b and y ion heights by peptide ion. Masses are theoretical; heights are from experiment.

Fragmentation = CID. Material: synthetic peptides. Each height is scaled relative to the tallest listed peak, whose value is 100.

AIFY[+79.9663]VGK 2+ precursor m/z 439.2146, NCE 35
- (185.128, 23) <b2>
- (204.134, 1) <y2>
- (303.203, 3) <y3>
- (332.197, 3) <b3>
- (347.154, 11) <y5(2+)>
- (403.696, 2) <y6(2+)>
- (546.232, 9) <y4>
- (575.227, 2) <b4>
- (674.295, 2) <b5>
- (693.301, 100) <y5>
- (731.316, 1) <b6>

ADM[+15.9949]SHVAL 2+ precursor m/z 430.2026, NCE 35
- (132.102, 21) <y1>
- (187.071, 11) <b2>
- (203.139, 21) <y2>
- (302.207, 6) <y3>
- (329.137, 14) <b6(2+)>
- (334.107, 8) <b3>
- (337.171, 17) <y6(2+)>
- (364.655, 100) <b7(2+)>
- (394.684, 10) <y7(2+)>
- (421.139, 91) <b4>
- (439.266, 3) <y4>
- (526.298, 21) <y5>
- (558.198, 16) <b5>
- (657.266, 41) <b6>
- (673.334, 33) <y6>
- (728.303, 91) <b7>
- (788.361, 5) <y7>

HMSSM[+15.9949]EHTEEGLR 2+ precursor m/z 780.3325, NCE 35
- (269.107, 42) <b2>
- (345.224, 12) <y3>
- (474.267, 29) <y4>
- (543.703, 4) <b9(2+)>
- (603.310, 29) <y5>
- (646.283, 17) <y11(2+)>
- (704.357, 58) <y6>
- (711.803, 83) <y12(2+)>
- (719.249, 12) <b6>
- (841.416, 33) <y7>
- (856.308, 17) <b7>
- (957.355, 4) <b8>
- (970.459, 21) <y8>
- (1086.398, 17) <b9>
- (1117.494, 4) <y9>
- (1204.526, 12) <y10>
- (1215.441, 12) <b10>
- (1272.462, 4) <b11>
- (1291.558, 100) <y11>
- (1385.546, 4) <b12>

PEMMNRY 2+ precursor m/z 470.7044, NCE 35
- (182.081, 6) <y1>
- (227.103, 43) <b2>
- (338.182, 3) <y2>
- (358.143, 14) <b3>
- (380.167, 16) <b6(2+)>
- (452.225, 20) <y3>
- (489.184, 2) <b4>
- (583.266, 31) <y4>
- (714.306, 100) <y5>
- (759.328, 4) <b6>
- (843.349, 22) <y6>

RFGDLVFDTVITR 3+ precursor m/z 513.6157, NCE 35
- (276.167, 44) <y2>
- (295.187, 11) <y5(2+)>
- (344.692, 28) <b6(2+)>
- (352.701, 17) <y6(2+)>
- (418.227, 39) <b7(2+)>
- (426.235, 44) <y7(2+)>
- (475.769, 56) <y8(2+)>
- (476.225, 33) <b4>
- (526.264, 89) <b9(2+)>
- (589.309, 50) <b5>
- (632.340, 83) <b11(2+)>
- (688.378, 100) <b6>
- (704.394, 22) <y6>
- (835.446, 17) <b7>
- (851.462, 11) <y7>
- (950.473, 44) <b8>

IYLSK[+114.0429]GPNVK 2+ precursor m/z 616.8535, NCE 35
- (246.181, 7) <y2>
- (257.653, 3) <y5(2+)>
- (277.155, 56) <b2>
- (360.224, 5) <y3>
- (378.722, 7) <y6(2+)>
- (390.239, 19) <b3>
- (422.238, 7) <y7(2+)>
- (437.245, 2) <b7(2+)>
- (457.277, 29) <y4>
- (477.271, 9) <b4>
- (478.780, 100) <y8(2+)>
- (494.267, 8) <b8(2+)>
- (514.298, 97) <y5>
- (543.801, 5) <b9(2+)>
- (560.311, 60) <y9(2+)>
- (719.409, 46) <b5>
- (756.436, 33) <y6>
- (776.430, 22) <b6>
- (843.468, 90) <y7>
- (873.483, 1) <b7>
- (956.552, 94) <y8>
- (987.526, 11) <b8>
- (1086.594, 36) <b9>
- (1119.616, 3) <y9>

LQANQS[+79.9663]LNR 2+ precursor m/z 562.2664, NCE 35
- (175.119, 9) <y1>
- (242.150, 46) <b2>
- (289.162, 11) <y2>
- (313.187, 16) <b3>
- (349.155, 1) <y5(2+)>
- (402.246, 11) <y3>
- (406.177, 2) <y6(2+)>
- (427.230, 10) <b4>
- (441.695, 4) <y7(2+)>
- (505.724, 27) <y8(2+)>
- (555.289, 5) <b5>
- (569.244, 5) <y4>
- (697.303, 4) <y5>
- (722.287, 2) <b6>
- (811.346, 17) <y6>
- (882.383, 100) <y7>
- (949.414, 5) <b8>